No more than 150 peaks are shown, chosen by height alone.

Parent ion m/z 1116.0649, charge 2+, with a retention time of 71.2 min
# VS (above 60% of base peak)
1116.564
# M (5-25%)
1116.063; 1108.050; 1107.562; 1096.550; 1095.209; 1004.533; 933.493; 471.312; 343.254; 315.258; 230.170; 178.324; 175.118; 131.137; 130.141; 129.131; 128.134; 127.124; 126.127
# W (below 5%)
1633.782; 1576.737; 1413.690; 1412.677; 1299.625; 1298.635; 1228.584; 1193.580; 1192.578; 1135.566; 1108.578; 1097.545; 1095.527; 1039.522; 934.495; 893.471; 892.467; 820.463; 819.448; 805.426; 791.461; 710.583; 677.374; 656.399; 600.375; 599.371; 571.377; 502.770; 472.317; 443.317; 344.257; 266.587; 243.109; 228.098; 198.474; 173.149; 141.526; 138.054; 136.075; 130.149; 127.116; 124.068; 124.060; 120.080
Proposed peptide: (tmt)-LQQGYNAMGFSQGGQFLR, 99%
Molecular formula: C96[13C]4H152N27[15N]O28S
Precursor error: -0.2 ppm
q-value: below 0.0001
Protein's organism: Homo sapiens
Measured neutral mass: 2230.115 Da
Peak labels: F immonium 120.080 | reporter 126.127 | reporter 127.124 | reporter 128.134 | reporter 129.131 | reporter 130.141 | reporter 131.137 | Y immonium 136.075 | y1 175.118 | tag ion 230.170 | internal QGG 243.109 | a1 315.258 | b1 343.254 | b1 iso1 344.257 | a2 443.317 | b2 471.312 | b2 iso1 472.317 | a3 571.377 | b3 599.371 | b3 iso1 600.375 | b4 656.399 | y6 677.374 | a5 791.461 | y7 805.426 | b5 819.448 | y8 892.467 | b6 933.493 | b6 iso1 934.495 | b7 1004.533 | y9 1039.522 | y10 1096.550 | y10 iso1 1097.545 | precursor-NH3 2+ 1107.562 | precursor 2+ 1116.063 | b8 1135.566 | b9 1192.578 | b9 iso1 1193.580 | y12 1298.635 | y13 1412.677 | y13 iso1 1413.690

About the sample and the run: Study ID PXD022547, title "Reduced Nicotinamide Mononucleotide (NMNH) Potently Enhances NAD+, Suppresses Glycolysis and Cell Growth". The sample analysed here came from Homo sapiens. Conditions of this sample: material: cultured cells. The digestion used trypsin. The measurements used Orbitrap Fusion Lumos as the mass spectrometer and HCD for fragmentation.